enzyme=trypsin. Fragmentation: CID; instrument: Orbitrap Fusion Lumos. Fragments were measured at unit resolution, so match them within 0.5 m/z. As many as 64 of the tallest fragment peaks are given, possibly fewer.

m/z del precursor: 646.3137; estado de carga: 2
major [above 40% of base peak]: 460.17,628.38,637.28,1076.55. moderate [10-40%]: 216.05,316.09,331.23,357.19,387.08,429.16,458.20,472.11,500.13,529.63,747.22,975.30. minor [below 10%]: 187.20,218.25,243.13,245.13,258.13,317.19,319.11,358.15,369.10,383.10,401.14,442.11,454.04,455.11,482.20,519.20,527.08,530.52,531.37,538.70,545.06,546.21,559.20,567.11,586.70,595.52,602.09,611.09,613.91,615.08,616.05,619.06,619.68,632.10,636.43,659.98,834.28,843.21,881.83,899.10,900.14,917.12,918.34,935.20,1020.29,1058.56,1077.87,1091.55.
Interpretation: TNTC[Nethylmaleimide]STTTPLK
Probability correct: 0.99
Modifications: N-ethylmaleimide on C4
Mass error: +0.2 ppm
Explained intensity: 46%
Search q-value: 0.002
Protein match: EP1 (Lypd8l, Q6YI28)
Protein's organism: Mus musculus
Observed mass: 1290.613 Da
Residues the ladder does not order: T1-N2, P9-K11
Matched peaks: 357.19: y3 +PLK, 458.20: y4 +T, 559.20: y5 +T, 747.22: y7 +ST, 975.30: y8 +C[Nethylmaleimide], 1076.55: y9 +T, 538.70: y9 2+, 216.05: b2 +TN, 545.06: b4 +TC[Nethylmaleimide], 632.10: b5 +S, 834.28: b7 +TT, 935.20: b8 +T, 243.13: y2-NH3, 1058.56: y9-H2O, 529.63: y9-H2O 2+, 527.08: b4-H2O, 615.08: b5-NH3, 637.28: precursor-H2O 2+, 358.15: y3 M+1